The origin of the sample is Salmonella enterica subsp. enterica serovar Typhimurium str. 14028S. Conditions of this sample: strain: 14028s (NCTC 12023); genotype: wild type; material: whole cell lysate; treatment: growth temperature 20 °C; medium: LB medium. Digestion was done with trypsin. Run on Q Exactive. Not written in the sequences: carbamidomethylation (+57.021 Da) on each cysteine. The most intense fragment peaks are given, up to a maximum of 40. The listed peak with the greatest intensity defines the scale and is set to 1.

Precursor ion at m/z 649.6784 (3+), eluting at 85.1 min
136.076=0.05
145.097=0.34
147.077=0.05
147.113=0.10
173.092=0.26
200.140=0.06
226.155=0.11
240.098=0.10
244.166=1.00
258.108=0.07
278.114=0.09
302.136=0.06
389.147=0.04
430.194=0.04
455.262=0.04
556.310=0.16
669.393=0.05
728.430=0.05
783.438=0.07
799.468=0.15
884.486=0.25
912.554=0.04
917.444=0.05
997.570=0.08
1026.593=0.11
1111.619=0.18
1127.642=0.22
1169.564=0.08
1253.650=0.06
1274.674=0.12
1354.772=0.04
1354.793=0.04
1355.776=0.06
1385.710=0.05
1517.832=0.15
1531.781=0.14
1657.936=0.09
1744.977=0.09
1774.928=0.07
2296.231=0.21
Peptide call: TAEQYNITNIAQLKDPK
Certainty: confident
Modifications: none; Calculated mass: 1946.0109 Da; Precursor error: +1.3 ppm; Explained intensity: 62%; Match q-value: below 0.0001; Residues whose order the peaks leave open: T1-A2, N6-I7, Q12-D15
Labelled peaks:
- y2, 244.166
- a2, 145.097
- b2, 173.092
- y10, 1127.642
- y7, 799.468
- y13, 1517.832
- y2-H2O, 226.155
- y9, 1026.593
- y1, 147.113
- internal EQ-H2O, 240.098
- internal YN, 278.114
- y15, 1774.928
- internal EQ, 258.108
- y12 M+1, 1355.776
- b3, 302.136
- y6, 728.430
- immonium Y, 136.076
- b4, 430.194
- y12, 1354.772
- y8, 912.554